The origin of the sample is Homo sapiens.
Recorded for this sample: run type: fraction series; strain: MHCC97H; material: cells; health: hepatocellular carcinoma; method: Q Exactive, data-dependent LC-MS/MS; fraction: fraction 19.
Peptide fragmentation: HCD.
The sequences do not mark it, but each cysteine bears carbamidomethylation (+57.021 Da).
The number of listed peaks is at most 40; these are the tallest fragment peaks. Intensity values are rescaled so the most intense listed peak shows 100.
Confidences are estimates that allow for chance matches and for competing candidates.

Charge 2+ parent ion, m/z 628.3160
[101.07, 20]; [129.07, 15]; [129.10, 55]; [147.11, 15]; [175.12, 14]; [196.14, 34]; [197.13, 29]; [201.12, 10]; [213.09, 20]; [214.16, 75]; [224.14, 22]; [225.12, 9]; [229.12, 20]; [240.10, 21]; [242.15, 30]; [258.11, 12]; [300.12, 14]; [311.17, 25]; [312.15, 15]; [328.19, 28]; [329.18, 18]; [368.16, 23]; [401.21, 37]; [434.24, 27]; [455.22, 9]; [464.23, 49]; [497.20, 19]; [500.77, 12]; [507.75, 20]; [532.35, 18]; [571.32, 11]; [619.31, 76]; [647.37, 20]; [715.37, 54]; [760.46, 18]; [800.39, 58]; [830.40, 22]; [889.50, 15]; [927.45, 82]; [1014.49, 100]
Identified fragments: 175.12 (y1 +R), 401.21 (y3 +PE), 571.32 (y5 +GL), 715.37 (y7 +SG), 830.40 (y8 +D), 927.45 (y9 +P), 464.23 (y9^2), 1014.49 (y10 +S), 507.75 (y10^2), 242.15 (b2 +QI), 329.18 (b3 +S), 455.22 (y9-18^2), 224.14 (b2-18), 225.12 (b2-17), 311.17 (b3-18), 312.15 (b3-17), 101.07 (a1), 214.16 (a2), 619.31 (p-18^2), 201.12 (internal IS), 213.09 (internal PD), 300.12 (internal SPD)
Peptide call: QISPDSGGLPER
Reliability: almost certain
Molecular formula: C52H86N16O20
Theoretical neutral mass: 1254.6204 Da
Mass error: -2.4 ppm
Matched intensity: 63%
Organism: Homo sapiens
Measured neutral mass: 1254.617 Da
Stretches of unproven order: Q1-I2, S6-G7, G8-L9, P10-E11